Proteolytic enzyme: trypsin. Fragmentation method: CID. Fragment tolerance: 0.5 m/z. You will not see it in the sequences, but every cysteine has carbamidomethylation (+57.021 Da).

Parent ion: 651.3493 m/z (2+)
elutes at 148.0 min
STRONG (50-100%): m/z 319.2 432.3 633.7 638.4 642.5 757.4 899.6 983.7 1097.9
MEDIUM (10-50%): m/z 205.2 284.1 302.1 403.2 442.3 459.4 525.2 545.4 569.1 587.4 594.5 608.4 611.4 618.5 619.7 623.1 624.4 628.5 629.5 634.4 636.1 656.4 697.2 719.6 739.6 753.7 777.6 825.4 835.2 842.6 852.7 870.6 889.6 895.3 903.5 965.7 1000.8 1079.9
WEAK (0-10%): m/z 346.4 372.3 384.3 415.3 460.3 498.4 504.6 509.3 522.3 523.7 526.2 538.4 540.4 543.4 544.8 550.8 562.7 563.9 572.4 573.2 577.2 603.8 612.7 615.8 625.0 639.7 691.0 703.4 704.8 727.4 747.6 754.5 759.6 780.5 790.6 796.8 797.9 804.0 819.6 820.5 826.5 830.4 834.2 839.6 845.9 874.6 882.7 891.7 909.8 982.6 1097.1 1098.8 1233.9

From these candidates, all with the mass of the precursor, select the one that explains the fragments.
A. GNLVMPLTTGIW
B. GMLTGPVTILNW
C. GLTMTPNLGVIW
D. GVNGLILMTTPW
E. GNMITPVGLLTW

Option: B; peptide: GMLTGPVTILNW.

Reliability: almost certain, 99%
Marked peaks: 205.2 [y1], 319.2 [y2], 432.3 [y3], 545.4 [y4], 842.6 [y7], 899.6 [y8], 1000.8 [y9], 302.1 [b3], 403.2 [b4], 656.4 [b7], 757.4 [b8], 870.6 [b9], 983.7 [b10], 1097.9 [b11], 415.3 [y3-NH3], 727.4 [y6-H2O], 882.7 [y8-NH3], 982.6 [y9-H2O], 284.1 [b3-H2O], 442.3 [b5-H2O], 638.4 [b7-H2O], 739.6 [b8-H2O], 852.7 [b9-H2O], 642.5 [precursor-H2O++], 1098.8 [b11 iso1]